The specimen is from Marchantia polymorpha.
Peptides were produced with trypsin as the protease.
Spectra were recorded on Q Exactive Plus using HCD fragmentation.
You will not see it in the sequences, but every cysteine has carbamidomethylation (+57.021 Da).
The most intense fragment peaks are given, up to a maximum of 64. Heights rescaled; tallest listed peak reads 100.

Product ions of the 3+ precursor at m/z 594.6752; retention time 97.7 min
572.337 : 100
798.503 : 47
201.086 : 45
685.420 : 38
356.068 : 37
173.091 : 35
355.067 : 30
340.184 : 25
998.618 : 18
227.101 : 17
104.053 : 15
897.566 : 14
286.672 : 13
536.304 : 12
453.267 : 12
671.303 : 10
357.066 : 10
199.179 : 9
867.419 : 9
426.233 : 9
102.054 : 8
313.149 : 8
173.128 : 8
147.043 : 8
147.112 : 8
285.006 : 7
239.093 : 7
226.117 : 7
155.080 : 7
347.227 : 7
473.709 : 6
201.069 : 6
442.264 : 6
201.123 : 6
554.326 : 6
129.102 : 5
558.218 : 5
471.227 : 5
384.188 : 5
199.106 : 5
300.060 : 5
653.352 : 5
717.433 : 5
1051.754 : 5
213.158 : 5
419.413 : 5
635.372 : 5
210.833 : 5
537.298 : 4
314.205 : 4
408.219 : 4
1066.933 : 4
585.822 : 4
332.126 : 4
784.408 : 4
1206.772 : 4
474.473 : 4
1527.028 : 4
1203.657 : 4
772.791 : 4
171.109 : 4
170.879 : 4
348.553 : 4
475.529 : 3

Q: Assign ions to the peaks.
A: y1 +K (147.112), y3 +SL (347.227), y5 +PQ (572.337), y5^2+ (286.672), y6 +L (685.420), y7 +I (798.503), y8 +V (897.566), y9 +T (998.618), b2 +AE (201.086), b3 +M (332.126), b5 +PE (558.218), b6 +L (671.303), y1-H2O (129.102), y5-H2O (554.326), y11-H2O (1206.772), y13-NH3^2+ (717.433), b8-H2O (867.419), a2 (173.091), internal TV-CO (173.128), internal PE-CO (199.106), internal TV (201.123), internal VI (213.158), internal PQ (226.117), internal PE (227.101), internal PQS (313.149), internal LTV (314.205), internal PEL (340.184), internal LPQS (426.233), internal PELL (453.267), internal MPEL (471.227), imm(E) (102.054), imm(M) (104.053)

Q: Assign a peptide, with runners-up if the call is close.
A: AEMPELLTVILPQSLK [99%]

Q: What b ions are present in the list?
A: b2, b3, b5 and b6.

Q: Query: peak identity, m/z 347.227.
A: At m/z 347.227: y3, corresponding to the last 3 residues (SLK), charge 1+.

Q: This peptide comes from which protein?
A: Uncharacterized protein (Mp_5g06930, A0AAF6BFR5), residues 197 to 212 (not unique: other genes encoding it, 1).